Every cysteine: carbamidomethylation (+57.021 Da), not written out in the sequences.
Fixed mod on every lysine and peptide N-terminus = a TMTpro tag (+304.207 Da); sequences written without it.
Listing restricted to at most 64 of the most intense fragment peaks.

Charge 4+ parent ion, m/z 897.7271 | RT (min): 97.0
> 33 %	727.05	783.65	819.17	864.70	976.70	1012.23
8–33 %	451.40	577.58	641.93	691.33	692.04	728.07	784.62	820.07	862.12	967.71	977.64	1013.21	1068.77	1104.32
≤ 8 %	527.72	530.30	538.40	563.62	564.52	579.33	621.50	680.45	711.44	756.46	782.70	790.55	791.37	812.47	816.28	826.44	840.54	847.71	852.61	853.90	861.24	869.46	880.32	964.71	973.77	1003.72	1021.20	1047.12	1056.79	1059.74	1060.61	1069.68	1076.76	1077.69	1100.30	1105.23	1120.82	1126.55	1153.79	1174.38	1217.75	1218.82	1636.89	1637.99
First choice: GPAPELQGVEVALAPEELELDPMAM[Oxidation]TQK (confidence 0.50) / GPAPELQGVEVALAPEELELDPM[Oxidation]AMTQK (confidence 0.40)
The site of the modification is ambiguous.
Neutral mass: 3586.879 Da
Explained peaks (first sequence): y1 451.40, b3 530.30, b9^2 577.58, y2 579.33, y8^2 621.50, b10^2 641.93, y3 680.45, b11^2 691.33, b12^2 727.05, b5 756.46, b13^2 783.65, b14^2 819.17, b6 869.46, y14-18^2 967.71, y14^2 976.70, y15^2 1012.23, y16^2 1068.77, y17^2 1104.32, y7 1126.55, b20^2 1174.38, b14 1636.89, b14 iso1 1637.99

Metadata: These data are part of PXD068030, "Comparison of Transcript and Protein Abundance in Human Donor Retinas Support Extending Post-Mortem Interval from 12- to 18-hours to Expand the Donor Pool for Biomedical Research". Sample species: Homo sapiens. The sample: material: retina (macular punch inferior to fovea); mixed in multiplex: post-mortem interval 12 h and 18 h, 7 donors; fraction: high pH fraction 22% acetonitrile. Digestion enzyme: trypsin. The mass spectrometer used was Orbitrap Eclipse, with CID as the fragmentation method. Fragment tolerance: 0.5 m/z.